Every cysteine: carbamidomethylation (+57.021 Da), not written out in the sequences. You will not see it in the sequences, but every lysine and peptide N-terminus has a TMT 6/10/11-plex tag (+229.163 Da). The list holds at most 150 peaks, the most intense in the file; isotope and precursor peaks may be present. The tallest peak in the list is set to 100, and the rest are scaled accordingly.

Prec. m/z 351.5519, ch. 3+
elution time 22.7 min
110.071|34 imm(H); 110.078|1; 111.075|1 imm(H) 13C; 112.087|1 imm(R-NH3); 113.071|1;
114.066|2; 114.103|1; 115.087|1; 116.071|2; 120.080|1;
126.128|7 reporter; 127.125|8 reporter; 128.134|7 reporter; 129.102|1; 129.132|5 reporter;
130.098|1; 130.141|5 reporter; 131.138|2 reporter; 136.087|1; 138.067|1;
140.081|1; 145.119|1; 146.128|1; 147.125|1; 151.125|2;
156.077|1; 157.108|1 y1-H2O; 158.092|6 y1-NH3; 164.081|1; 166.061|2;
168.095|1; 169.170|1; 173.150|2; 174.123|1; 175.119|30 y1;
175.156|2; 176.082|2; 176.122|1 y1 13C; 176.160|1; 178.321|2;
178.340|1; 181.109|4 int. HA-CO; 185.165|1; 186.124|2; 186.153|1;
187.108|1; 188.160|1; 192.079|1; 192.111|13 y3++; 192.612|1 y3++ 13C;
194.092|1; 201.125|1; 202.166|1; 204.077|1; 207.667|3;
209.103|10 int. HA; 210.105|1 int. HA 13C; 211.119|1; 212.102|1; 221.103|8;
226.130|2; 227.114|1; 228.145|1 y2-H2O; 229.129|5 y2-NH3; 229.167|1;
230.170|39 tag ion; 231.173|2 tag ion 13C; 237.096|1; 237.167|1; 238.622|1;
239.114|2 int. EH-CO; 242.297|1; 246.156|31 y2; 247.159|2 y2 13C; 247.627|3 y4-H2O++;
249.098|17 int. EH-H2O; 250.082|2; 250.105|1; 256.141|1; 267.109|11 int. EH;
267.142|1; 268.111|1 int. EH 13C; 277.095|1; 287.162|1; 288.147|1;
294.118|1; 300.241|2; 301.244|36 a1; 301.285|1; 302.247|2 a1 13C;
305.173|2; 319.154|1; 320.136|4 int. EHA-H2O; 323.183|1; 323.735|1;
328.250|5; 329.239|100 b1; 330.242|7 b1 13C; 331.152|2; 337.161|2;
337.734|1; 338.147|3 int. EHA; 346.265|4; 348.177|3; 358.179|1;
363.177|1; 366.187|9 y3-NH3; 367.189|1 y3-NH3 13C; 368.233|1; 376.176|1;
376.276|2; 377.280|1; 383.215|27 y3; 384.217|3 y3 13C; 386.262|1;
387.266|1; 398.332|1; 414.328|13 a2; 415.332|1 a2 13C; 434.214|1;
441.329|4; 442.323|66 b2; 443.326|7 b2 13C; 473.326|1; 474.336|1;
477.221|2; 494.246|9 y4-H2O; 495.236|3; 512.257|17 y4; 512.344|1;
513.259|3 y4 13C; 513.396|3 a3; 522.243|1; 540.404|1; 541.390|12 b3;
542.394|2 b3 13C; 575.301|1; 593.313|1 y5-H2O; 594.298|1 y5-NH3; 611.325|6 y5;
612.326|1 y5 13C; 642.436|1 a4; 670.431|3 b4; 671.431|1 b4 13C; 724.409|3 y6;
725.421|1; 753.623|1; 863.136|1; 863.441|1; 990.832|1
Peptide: VIVEHAR (very strong, 99%)
Modified residues: only the fixed ones | Formula: C44[13C]4H82N13[15N]O12 | Theoretical neutral mass: 1051.6341 Da | Error: -0.2 ppm | Explained intensity: 85% | Bonds covered: 6 of 6 | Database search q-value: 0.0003

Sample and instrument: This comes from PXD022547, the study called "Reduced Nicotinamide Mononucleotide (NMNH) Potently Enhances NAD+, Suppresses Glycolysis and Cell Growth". In terms of species, the sample is from Homo sapiens. Protease used: trypsin. Spectra were acquired by HCD fragmentation; the instrument was Orbitrap Fusion Lumos.